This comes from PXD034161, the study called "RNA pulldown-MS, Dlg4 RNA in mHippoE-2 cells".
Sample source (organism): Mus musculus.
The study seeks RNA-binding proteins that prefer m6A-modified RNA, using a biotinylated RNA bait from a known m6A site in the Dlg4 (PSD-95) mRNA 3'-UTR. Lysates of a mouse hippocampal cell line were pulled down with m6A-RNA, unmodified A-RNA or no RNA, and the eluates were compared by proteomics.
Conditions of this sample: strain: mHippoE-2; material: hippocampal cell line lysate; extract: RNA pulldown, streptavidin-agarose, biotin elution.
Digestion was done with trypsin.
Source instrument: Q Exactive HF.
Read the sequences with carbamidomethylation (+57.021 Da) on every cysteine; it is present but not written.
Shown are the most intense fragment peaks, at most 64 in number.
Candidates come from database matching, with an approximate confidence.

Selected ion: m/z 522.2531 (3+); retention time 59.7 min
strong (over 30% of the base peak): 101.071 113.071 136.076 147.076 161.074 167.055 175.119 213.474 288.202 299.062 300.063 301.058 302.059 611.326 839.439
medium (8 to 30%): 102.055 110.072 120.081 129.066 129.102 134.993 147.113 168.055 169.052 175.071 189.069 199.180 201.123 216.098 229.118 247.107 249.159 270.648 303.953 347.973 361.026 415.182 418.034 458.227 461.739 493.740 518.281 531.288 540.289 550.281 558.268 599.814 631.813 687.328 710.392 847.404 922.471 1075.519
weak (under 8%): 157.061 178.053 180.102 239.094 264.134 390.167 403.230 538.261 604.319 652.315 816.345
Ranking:
- SSQYLM(+15.99)EVAHDLR: near certain
PTMs: oxidation on M6
Error: +1.5 ppm
Explained intensity: 44%
Bonds covered: 11 of 12
Measured neutral mass: 1563.737 Da
Residues the ladder does not order: none
Peak annotations:
Q immonium 101.07
E immonium 102.06
H immonium 110.07
Y immonium 136.08
a(2) 147.08
b(2)-H2O 157.06
b(2) 175.07
y(1) 175.12
y(4)++ 270.65
y(2) 288.20
LM(+15.99)E internal 390.17
y(3) 403.23
y(8)-CH4SO++ 461.74
y(8)++ 493.74
y(9)-CH4SO++ 518.28
y(4) 540.29
y(9)++ 550.28
y(10)-CH4SO++ 599.81
y(5) 611.33
y(10)++ 631.81
y(11)-NH3++ 687.33
y(6) 710.39
y(7) 839.44
y(8)-CH4SO 922.47